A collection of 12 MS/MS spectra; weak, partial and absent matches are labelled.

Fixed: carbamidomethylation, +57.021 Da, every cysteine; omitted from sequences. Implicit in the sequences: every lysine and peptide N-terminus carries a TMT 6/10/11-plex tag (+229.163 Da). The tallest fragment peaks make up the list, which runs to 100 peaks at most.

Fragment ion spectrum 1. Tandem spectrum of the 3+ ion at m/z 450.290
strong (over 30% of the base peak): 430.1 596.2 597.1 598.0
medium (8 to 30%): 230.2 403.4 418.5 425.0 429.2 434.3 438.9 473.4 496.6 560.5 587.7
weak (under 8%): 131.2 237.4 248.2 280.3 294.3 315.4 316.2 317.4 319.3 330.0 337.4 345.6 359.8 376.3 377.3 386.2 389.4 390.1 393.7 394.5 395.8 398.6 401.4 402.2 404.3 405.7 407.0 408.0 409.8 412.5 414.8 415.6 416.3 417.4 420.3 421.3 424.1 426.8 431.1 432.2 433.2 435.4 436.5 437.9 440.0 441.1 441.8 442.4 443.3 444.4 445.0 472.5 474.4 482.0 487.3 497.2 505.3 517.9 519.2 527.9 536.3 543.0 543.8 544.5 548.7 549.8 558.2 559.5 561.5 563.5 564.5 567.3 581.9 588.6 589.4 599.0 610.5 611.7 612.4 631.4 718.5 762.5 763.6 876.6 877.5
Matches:
1) KAFARAAR (fairly confident, 90%)
PTMs: only the fixed ones
Molecular formula: C55[13C]8H107N17[15N]2O13
Calculated mass: 1347.8505 Da
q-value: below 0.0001
Species: Homo sapiens
Annotation:
403.4,b3 2+
430.1,b4-H2O 2+
438.9,b4 2+
473.4,y4
474.4,y4 13C
544.5,y5
587.7,b7 2+ or b1
762.5,y7
763.6,y7 13C
876.6,b4
877.5,b4 13C

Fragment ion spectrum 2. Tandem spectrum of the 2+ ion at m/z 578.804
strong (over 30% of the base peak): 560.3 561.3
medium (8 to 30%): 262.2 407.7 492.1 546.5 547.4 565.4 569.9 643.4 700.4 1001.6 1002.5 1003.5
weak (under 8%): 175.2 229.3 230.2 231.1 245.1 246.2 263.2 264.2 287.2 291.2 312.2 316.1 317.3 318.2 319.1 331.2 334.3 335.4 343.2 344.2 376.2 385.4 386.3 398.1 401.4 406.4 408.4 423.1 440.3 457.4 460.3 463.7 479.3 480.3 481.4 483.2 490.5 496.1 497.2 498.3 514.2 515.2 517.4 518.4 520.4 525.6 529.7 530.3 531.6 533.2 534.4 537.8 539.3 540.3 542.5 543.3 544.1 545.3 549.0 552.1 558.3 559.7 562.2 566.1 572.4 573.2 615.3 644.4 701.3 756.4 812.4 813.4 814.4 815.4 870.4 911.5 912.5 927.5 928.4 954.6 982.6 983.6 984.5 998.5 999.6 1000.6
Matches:
1) GGGGGGAGPNAR (fairly confident, 90%)
PTMs: only the fixed ones
Molecular formula: C43[13C]4H78N17[15N]O16
Calculated mass: 1155.5948 Da
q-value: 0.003
Species: Homo sapiens
Annotation:
175.2,y1
457.4,y4
514.2,y5
515.2,b5
569.9,precursor-H2O 2+
572.4,b6
573.2,b6 13C
643.4,b7
644.4,b7 13C
700.4,b8
701.3,b8 13C
756.4,y9
813.4,y10
870.4,y11
911.5,b10
912.5,b10 13C
982.6,b11
983.6,b11 13C

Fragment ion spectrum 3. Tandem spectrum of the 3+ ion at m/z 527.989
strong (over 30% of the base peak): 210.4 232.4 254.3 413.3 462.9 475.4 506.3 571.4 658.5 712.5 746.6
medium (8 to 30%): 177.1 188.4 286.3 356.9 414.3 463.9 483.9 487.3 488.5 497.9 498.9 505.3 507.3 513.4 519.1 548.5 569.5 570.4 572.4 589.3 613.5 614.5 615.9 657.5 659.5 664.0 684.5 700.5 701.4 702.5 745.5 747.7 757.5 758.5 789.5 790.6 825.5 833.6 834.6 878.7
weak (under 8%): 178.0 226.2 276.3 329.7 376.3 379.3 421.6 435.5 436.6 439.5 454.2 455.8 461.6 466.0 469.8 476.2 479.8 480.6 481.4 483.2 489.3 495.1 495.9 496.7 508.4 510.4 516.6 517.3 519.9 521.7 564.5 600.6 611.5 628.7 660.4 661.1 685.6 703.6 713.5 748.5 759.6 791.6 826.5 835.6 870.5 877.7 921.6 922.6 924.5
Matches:
1) GSLPQLVSPIVSR (fairly confident, 90%)
PTMs: only the fixed ones
Molecular formula: C68[13C]4H125N18[15N]O20
Calculated mass: 1580.9453 Da
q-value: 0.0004
Species: Homo sapiens
Annotation:
286.3,y5 2+
379.3,y7 2+
413.3,b6 2+
462.9,b7 2+
487.3,b3
506.3,b8 2+
548.5,y10 2+
571.4,y5
572.4,y5 13C
658.5,y6
659.5,y6 13C
712.5,b5
713.5,b5 13C
757.5,y7
825.5,b6
826.5,b6 13C
870.5,y8
924.5,b7

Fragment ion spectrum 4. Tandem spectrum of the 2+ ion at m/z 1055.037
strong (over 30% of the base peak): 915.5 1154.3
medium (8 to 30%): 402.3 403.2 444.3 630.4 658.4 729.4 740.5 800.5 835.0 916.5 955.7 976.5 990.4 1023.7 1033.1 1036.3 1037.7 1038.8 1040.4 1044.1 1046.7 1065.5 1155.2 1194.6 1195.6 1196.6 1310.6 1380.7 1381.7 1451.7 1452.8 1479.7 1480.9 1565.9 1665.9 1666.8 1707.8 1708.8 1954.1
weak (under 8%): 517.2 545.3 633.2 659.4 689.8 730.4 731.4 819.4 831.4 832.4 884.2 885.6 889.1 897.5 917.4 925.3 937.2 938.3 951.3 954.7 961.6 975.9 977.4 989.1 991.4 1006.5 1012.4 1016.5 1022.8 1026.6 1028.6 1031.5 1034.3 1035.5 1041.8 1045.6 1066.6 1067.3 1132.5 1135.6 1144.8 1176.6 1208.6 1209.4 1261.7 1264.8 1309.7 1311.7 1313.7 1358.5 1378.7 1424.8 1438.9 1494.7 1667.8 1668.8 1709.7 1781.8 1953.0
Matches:
1) VDTIAADESFSQVDLGGR (confident, 99%)
PTMs: only the fixed ones
Molecular formula: C87[13C]4H146N23[15N]O33
Calculated mass: 2108.0589 Da
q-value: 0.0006
Species: Homo sapiens
Annotation:
402.3,y4
444.3,b2
517.2,y5
545.3,b3
630.4,a4
658.4,b4
659.4,b4 13C
729.4,b5
730.4,b5 13C
800.5,b6
831.4,y8
897.5,b7-H2O
915.5,b7
916.5,b7 13C
961.6,y9-NH3
1016.5,a8
1026.6,b8-H2O
1065.5,y10
1066.6,y10 13C
1176.6,y11-H2O
1194.6,y11
1309.7,y12
1380.7,y13
1381.7,y13 13C
1451.7,y14
1665.9,y16
1707.8,b14

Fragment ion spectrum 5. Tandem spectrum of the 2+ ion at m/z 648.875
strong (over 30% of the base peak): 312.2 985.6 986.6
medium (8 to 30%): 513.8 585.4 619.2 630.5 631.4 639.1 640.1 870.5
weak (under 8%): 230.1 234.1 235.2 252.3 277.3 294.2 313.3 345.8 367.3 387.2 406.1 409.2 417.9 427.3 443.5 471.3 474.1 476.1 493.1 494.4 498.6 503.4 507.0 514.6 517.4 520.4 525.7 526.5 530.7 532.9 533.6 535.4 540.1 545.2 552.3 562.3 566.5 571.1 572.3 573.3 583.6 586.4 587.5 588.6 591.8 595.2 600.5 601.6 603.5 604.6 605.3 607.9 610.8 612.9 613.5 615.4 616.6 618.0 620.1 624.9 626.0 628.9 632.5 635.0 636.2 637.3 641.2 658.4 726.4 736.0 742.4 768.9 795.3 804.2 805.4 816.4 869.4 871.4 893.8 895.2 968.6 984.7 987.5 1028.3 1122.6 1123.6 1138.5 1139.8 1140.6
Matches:
1) AKPDDHR (leaning, 80%)
Annotation:
294.2,y2-H2O
312.2,y2
427.3,y3
630.5,a2
639.1,y5
640.1,precursor-H2O 2+
658.4,b2
870.5,b4
871.4,b4 13C
968.6,b5-NH3
985.6,b5
986.6,b5 13C
1122.6,b6
1123.6,b6 13C

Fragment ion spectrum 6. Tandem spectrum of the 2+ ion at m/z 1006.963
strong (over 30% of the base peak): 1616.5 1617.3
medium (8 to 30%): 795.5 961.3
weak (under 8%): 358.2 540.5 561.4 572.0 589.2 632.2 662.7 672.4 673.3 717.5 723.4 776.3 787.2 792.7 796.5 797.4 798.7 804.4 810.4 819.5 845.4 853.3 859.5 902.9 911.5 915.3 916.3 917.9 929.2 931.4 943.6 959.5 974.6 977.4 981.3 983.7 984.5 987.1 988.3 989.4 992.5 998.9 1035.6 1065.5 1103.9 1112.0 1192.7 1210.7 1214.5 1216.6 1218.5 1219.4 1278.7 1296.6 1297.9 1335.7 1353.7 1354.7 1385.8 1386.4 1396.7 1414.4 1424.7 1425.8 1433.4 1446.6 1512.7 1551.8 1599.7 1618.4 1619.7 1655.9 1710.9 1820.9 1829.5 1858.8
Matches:
1) QGSSAGSSSSYGQHGSGSR (confident, 99%)
PTMs: only the fixed ones
Molecular formula: C76[13C]4H126N27[15N]O33
Calculated mass: 2011.9147 Da
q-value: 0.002
Species: Homo sapiens
Annotation:
358.2,b1
561.4,a4
776.3,a7
795.5,b15-H2O 2+
804.4,b7
961.3,b9-NH3
1035.6,y10
1210.7,b11-H2O
1296.6,y13
1353.7,y14
1354.7,y14 13C

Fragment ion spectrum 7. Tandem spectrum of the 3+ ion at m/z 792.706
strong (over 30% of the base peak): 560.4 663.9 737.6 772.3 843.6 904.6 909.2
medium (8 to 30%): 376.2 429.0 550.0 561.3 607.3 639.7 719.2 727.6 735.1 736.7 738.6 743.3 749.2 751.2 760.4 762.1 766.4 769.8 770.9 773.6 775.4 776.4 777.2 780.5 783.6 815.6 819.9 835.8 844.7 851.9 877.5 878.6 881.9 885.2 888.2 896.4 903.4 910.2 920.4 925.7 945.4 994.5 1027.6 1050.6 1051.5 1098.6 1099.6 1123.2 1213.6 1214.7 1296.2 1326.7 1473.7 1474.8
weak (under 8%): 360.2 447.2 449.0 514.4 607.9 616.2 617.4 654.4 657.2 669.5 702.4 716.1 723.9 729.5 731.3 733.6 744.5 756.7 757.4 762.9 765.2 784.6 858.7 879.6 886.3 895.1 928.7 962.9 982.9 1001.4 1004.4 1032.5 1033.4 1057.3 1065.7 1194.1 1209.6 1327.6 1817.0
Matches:
1) YGIGYLMADIM(+15.99)PDMPESDL (fairly confident, 90%)
PTMs: oxidation on M11
Molecular formula: C102[13C]4H163N20[15N]O34S3
Calculated mass: 2375.0938 Da
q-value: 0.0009
Species: Homo sapiens
Annotation:
550.0,b8 2+
560.4,y5
561.3,y5 13C
607.3,b9 2+
663.9,b10 2+
737.6,b11 2+
777.2,b12-H2O 2+
783.6,b5
784.6,b5 13C
843.6,b13 2+
896.4,b6
903.4,y8
909.2,b14 2+
1027.6,b7
1032.5,y9-H2O
1050.6,y9
1051.5,y9 13C
1065.7,b17 2+
1098.6,b8
1099.6,b8 13C
1123.2,b18 2+
1213.6,b9
1214.7,b9 13C
1326.7,b10
1327.6,b10 13C
1473.7,b11
1474.8,b11 13C
1817.0,b14

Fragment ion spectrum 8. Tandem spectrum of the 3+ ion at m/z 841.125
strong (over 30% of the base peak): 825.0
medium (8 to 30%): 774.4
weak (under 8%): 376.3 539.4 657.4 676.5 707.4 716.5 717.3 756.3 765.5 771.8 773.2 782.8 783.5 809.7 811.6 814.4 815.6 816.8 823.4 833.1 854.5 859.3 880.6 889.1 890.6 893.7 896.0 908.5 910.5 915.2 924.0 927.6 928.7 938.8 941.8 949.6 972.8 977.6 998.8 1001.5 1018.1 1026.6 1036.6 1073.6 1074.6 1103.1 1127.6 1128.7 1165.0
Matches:
1) LQVLLNCMTEIYYQFK (fairly confident, 90%)
PTMs: only the fixed ones
Molecular formula: C111[13C]8H187N23[15N]2O30S2
Calculated mass: 2520.3526 Da
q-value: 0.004
Species: Homo sapiens
Annotation:
707.4,b10-H2O 2+
773.2,b11 2+

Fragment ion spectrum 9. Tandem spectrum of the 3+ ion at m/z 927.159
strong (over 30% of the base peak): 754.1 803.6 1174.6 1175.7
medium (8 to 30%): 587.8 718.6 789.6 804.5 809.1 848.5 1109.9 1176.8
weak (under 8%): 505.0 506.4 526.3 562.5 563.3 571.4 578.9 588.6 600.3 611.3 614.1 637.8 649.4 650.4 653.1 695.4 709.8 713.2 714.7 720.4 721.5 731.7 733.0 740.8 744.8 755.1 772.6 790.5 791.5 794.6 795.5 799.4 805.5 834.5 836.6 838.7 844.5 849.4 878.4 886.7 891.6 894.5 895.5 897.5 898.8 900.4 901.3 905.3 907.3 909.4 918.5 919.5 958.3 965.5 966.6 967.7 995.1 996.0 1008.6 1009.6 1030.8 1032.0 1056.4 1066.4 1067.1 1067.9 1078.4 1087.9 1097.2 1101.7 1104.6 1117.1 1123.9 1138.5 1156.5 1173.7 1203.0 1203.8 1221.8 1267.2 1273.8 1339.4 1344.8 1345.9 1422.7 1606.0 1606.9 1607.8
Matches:
1) LTIHAENPDSQAVPSAAGAASGEK (confident, 99%)
PTMs: only the fixed ones
Molecular formula: C113[13C]8H197N31[15N]2O41
Calculated mass: 2778.4554 Da
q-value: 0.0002
Species: Homo sapiens
Annotation:
505.0,b7 2+
562.5,y3
587.8,y11 2+
649.4,y4
650.4,y4 13C
718.6,b11 2+
720.4,y5
721.5,y5 13C
754.1,b12 2+
803.6,b13 2+
848.5,y7
849.4,y7 13C
894.5,b6
919.5,y8
966.6,b17 2+
995.1,b18 2+
1008.6,b7
1009.6,b7 13C
1109.9,b21 2+
1174.6,y11
1175.7,y11 13C
1273.8,y12
1606.0,b13
1606.9,b13 13C

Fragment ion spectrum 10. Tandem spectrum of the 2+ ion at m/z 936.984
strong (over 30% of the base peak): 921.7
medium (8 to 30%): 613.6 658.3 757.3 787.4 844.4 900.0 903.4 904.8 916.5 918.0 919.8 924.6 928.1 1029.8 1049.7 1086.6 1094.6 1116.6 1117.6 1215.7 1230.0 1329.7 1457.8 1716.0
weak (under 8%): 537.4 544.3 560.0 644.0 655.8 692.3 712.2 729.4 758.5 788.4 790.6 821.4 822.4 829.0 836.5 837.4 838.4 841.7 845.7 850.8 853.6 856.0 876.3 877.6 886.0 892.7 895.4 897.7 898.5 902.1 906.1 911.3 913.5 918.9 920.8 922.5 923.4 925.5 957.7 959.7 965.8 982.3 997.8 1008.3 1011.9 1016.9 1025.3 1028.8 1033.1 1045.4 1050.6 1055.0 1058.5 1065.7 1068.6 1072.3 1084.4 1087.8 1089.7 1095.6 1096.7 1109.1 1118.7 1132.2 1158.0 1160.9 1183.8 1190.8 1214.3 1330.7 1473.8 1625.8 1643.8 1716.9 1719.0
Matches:
1) WQNVSLESWNQPR (confident, 99%)
PTMs: only the fixed ones
Molecular formula: C81[13C]4H126N23[15N]O24
Calculated mass: 1871.9481 Da
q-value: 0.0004
Species: Homo sapiens
Annotation:
544.3,b2
658.3,b3
757.3,b4
758.5,b4 13C
787.4,y6
788.4,y6 13C
844.4,b5
898.5,y7-H2O
916.5,y7
928.1,precursor-H2O 2+
957.7,b6
1068.6,b7-H2O
1086.6,b7
1087.8,b7 13C
1116.6,y9
1117.6,y9 13C
1215.7,y10
1329.7,y11
1330.7,y11 13C
1457.8,y12
1473.8,b10

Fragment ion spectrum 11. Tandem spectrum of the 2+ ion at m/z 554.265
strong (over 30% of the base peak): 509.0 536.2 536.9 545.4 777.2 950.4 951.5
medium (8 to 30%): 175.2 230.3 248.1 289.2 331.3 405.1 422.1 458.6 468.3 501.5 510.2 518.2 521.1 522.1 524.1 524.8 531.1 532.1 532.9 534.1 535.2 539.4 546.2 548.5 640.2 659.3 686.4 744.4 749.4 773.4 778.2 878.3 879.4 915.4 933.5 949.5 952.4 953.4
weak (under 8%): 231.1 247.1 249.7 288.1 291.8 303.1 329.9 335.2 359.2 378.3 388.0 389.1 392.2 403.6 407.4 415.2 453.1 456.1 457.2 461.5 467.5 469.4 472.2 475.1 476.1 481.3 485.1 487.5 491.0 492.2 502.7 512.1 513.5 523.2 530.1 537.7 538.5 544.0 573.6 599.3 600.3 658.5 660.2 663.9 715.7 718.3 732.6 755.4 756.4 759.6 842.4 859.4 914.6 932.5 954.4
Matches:
1) THMSSCR (confident, 98%)
PTMs: only the fixed ones
Molecular formula: C40[13C]4H75N14[15N]O14S2
Calculated mass: 1106.5164 Da
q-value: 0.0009
Species: Homo sapiens
Annotation:
175.2,y1
331.3,b1
335.2,y2
405.1,y3-NH3
422.1,y3
468.3,b2
469.4,b2 13C
492.2,y4-NH3
509.0,y4
510.2,y4 13C
545.4,precursor-H2O 2+
599.3,b3
640.2,y5
686.4,b4
755.4,b5-H2O
756.4,b5-H2O 13C
773.4,b5
777.2,y6
778.2,y6 13C
915.4,b6-H2O
933.5,b6

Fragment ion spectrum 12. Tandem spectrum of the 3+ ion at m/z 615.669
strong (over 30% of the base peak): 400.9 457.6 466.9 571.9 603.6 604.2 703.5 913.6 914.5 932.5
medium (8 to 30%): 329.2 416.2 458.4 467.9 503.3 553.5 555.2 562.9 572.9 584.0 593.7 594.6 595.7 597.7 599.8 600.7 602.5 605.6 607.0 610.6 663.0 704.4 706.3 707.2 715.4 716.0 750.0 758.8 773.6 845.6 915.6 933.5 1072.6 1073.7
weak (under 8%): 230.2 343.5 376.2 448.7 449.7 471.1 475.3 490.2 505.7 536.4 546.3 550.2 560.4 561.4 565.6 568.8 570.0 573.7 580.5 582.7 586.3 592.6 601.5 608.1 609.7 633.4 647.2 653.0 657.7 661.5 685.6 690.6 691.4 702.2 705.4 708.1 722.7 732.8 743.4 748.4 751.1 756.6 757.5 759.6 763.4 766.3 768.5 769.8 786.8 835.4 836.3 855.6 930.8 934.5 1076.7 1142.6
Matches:
1) VTSSVPLPSGSTSSPGR (confident, 99%)
PTMs: only the fixed ones
Molecular formula: C75[13C]4H134N21[15N]O28
Calculated mass: 1843.9842 Da
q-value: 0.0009
Species: Homo sapiens
Annotation:
329.2,y3 or b1
400.9,b6 2+
416.2,y4
466.9,y10 2+
503.3,y5
562.9,y12-H2O 2+
571.9,y12 2+
604.2,y6
663.0,b12-H2O 2+
691.4,y7
703.5,b5
704.4,b5 13C
715.4,b13 2+
748.4,y8
750.0,b14-H2O 2+ or y16-H2O 2+
758.8,y16 2+ or b14 2+
835.4,y9
913.6,b7
914.5,b7 13C
932.5,y10
933.5,y10 13C
1142.6,y12

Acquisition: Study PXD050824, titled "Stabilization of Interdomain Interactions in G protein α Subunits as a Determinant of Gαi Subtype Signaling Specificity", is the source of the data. Sample origin: Homo sapiens. Digestion enzyme: trypsin. The spectra come from Orbitrap Fusion, and fragmentation was by CID. Fragments were measured at unit resolution, so match them within 0.5 m/z.